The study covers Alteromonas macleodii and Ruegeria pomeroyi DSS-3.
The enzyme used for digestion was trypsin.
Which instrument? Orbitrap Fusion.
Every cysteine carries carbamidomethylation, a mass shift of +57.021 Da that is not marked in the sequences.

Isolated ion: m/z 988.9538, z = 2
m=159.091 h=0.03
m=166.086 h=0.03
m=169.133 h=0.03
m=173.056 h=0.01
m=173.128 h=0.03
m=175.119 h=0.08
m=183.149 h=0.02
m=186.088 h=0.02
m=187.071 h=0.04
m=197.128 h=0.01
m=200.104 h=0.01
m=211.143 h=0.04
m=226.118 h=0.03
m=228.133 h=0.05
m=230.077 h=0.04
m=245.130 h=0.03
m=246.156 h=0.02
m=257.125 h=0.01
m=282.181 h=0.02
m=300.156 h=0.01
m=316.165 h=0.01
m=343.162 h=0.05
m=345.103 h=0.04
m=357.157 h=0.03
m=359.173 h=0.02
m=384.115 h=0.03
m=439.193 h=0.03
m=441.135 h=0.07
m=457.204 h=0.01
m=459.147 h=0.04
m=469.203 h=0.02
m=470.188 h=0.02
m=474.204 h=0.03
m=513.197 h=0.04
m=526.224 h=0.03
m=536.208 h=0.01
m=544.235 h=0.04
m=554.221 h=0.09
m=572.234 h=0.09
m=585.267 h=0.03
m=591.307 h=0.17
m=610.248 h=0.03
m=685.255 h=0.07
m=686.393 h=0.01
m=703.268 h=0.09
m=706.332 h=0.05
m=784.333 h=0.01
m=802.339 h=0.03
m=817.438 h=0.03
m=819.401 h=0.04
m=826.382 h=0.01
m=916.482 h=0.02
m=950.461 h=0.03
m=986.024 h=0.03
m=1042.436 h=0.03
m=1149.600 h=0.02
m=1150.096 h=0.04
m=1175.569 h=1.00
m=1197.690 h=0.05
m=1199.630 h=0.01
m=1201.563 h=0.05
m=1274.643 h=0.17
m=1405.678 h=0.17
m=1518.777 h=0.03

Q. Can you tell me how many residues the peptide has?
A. Its length is 18 residues.

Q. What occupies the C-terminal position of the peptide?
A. R, arginine.

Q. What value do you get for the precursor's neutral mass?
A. Subtract 1.00728 from the m/z and multiply the result by 2: 1975.893 Da.

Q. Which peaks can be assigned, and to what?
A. 159.09 imm W | 169.13 int(VP-CO) | 173.06 b2 | 175.12 y1 | 197.13 int(VP) | 226.12 int(PQ) | 228.13 int(GGL) | 230.08 b3 | 245.13 int(LM) | 343.16 int(DGGL) | 345.10 b4 | 357.16 int(PQM) | 359.17 int(GGLM) | 384.12 b5-H2O | 441.14 b6-H2O | 459.15 b6 | 544.24 a7 | 554.22 b7-H2O | 572.23 b7 | 585.27 int(PQMID) | 591.31 y4 | 685.26 b8-H2O | 703.27 b8 | 706.33 y5 | 784.33 b9-H2O | 802.34 b9 | 950.46 y7 | 1175.57 y9 | 1274.64 y10 | 1405.68 y11 | 1518.78 y12

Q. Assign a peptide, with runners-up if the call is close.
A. DGGDGGLMVPQMIDWMVR
Reliability: 0.99

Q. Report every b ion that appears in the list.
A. b2, b3, b4, b6, b7, b8 and b9.

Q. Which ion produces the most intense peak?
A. The ion observed at m/z 1175.569 is y9. It represents the last 9 residues (PQMIDWMVR), charge 1+.

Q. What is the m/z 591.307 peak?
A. The m/z 591.307 peak is y4, meaning the last 4 residues (WMVR), charge 1+.

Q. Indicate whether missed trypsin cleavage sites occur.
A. No.